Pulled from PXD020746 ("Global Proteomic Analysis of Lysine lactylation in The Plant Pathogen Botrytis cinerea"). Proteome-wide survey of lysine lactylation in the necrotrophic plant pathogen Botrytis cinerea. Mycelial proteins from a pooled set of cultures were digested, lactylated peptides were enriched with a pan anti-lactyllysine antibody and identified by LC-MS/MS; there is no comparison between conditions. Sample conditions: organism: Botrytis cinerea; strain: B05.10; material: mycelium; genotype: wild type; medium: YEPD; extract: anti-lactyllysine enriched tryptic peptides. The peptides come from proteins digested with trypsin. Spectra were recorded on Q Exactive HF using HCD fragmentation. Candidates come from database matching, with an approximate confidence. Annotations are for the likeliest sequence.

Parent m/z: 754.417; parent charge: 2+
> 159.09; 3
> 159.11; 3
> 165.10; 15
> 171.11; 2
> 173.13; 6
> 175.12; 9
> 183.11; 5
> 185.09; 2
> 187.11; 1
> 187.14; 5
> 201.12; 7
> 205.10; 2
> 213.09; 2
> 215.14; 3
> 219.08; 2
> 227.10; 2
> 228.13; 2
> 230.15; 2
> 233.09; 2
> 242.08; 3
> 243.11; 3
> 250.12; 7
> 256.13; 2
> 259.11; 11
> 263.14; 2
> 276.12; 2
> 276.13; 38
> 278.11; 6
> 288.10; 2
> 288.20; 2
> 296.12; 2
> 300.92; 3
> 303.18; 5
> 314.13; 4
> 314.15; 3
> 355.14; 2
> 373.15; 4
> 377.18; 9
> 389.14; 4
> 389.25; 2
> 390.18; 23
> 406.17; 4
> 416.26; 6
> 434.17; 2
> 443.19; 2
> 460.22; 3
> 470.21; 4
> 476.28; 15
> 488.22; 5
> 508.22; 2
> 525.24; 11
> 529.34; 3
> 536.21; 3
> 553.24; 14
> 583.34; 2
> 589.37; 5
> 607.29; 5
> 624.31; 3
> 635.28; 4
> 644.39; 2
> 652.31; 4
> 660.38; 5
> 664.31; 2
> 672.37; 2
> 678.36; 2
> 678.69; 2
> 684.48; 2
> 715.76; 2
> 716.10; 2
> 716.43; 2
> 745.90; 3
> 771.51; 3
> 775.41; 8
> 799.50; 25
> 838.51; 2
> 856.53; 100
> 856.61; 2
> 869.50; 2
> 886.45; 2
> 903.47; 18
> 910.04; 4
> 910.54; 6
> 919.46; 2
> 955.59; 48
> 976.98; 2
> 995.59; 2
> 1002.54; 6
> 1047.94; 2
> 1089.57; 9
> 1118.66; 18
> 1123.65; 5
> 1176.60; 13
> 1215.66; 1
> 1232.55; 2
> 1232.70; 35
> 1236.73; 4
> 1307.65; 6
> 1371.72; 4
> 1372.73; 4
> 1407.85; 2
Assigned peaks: y1 +R 175.12 | y2 +K(hib) 389.25 | y3 +S 476.28 | y4 +I 589.37 | y6 +PL 799.50 | y7 +G 856.53 | y8 +V 955.59 | y9 +Y 1118.66 | y10 +N 1232.70 | b2 +FQ 276.13 | b3 +N 390.18 | b4 +Y 553.24 | b5 +V 652.31 | b8 +GPL 919.46 | y7-H2O 838.51 | y10-NH3 1215.66 | y11-NH3 2+ 672.37 | b2-NH3 259.11 | b3-NH3 373.15 | b4-NH3 536.21 | b5-NH3 635.28 | a4 525.24 | a5 624.31 | precursor-NH3 2+ 745.90 | int. IS-CO 173.13 | int. IS-H2O 183.11 | int. IS 201.12 | int. QN 243.11 | int. NY-CO 250.12 | int. YV 263.14 | int. NY 278.11 | int. NYV 377.18 | int. QNY 406.17
Best hit: FQNYVGPLISK(hib)R
How sure: high, 90%
Chemical formula: C70H110N18O19 | Calculated mass: 1506.8195 Da | Matched intensity: 65% | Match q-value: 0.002 | Neutral mass: 1506.819 Da | Order not fixed by the main ion series: F1-Q2, P7-L8